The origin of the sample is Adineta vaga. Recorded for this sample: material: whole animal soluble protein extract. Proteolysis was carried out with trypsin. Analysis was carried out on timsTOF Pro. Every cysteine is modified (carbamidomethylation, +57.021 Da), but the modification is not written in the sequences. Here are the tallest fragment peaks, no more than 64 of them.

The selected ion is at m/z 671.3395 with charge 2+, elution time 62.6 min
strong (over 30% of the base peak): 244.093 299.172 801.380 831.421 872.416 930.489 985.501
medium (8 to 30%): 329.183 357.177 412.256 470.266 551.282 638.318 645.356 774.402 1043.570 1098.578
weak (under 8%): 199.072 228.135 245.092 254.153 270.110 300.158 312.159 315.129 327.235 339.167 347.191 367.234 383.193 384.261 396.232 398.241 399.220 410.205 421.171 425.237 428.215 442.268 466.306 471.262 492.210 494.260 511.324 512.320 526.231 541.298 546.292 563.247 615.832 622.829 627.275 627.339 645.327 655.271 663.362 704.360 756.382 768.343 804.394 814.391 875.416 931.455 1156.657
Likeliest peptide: DGALLAYSGFEAK (99%)
Mods: none
Chemical formula: C61H92N14O20
Calculated monoisotopic mass: 1340.6612 Da
Share of listed intensity explained: 48%
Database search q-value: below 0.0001
Stretches of unproven order: D1-A3, E11-K13
Matched peaks: y(3) = 347.191 | y(4) = 494.260 | y(5) = 551.282 | y(6) = 638.318 | y(7) = 801.380 | y(8) = 872.416 | y(9) = 985.501 | y(10) = 1098.578 | b(3) = 244.093 | b(4) = 357.177 | b(5) = 470.266 | b(6) = 541.298 | b(7) = 704.360 | y(3)-H2O = 329.183 | b(4)-H2O = 339.167 | a(5) = 442.268 | internal-SGFE = 421.171